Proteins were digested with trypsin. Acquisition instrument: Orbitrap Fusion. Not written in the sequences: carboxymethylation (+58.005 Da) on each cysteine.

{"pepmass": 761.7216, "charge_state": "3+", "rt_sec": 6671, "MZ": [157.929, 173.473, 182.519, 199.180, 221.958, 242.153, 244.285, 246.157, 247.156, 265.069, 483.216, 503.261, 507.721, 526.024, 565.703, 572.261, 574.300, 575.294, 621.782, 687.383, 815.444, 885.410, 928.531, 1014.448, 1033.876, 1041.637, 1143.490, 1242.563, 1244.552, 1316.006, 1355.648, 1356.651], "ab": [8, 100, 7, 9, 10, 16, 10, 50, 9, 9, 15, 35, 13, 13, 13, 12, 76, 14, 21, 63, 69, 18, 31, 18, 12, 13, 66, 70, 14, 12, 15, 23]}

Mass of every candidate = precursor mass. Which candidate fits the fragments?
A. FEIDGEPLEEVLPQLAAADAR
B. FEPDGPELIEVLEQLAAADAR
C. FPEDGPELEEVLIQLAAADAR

C fits best.

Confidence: 95%
Matched peaks: y(6)+ = 574.300; b(11)+ = 1242.563; y(8)+ = 815.444; b(10)+ = 1143.490; y(7)+ = 687.383; y(2)+ = 246.157; y(5)+ = 503.261; y(9)+ = 928.531; b(12)+ M+1 = 1356.651; b(8)+ = 885.410; b(9)+ = 1014.448; int IQ = 242.153; b(12)+ = 1355.648